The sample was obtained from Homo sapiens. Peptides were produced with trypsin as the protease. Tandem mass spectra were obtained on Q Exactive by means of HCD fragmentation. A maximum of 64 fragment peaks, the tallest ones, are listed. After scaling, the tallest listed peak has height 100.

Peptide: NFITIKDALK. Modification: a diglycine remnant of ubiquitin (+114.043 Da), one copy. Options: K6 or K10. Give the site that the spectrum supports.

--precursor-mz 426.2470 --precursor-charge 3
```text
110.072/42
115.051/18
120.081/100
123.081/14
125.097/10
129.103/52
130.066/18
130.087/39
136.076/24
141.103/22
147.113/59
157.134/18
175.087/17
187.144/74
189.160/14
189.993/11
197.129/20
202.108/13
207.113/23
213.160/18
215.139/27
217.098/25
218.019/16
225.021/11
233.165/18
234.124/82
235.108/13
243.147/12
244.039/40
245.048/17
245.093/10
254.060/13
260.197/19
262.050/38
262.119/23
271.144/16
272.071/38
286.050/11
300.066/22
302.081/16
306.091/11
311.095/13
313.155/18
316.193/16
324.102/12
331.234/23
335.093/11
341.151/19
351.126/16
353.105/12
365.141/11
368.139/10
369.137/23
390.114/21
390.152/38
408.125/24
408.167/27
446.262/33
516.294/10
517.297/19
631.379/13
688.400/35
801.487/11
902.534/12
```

The site is K6: NFITIK[+114.0429]DALK. The modification must be on K6, not on K10, to fit y1 at 147.113, y3 at 331.234 and y4 at 446.262.

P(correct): 99%
Peaks accounted for: immonium F = 120.081, a2 = 234.124, y1 = 147.113, y1-18 = 129.103, y1-17 = 130.087, y5 = 688.400, y4 = 446.262, b2 = 262.119, y3 = 331.234, y2 = 260.197, y7 = 902.534, y6 = 801.487, b2-17 = 245.093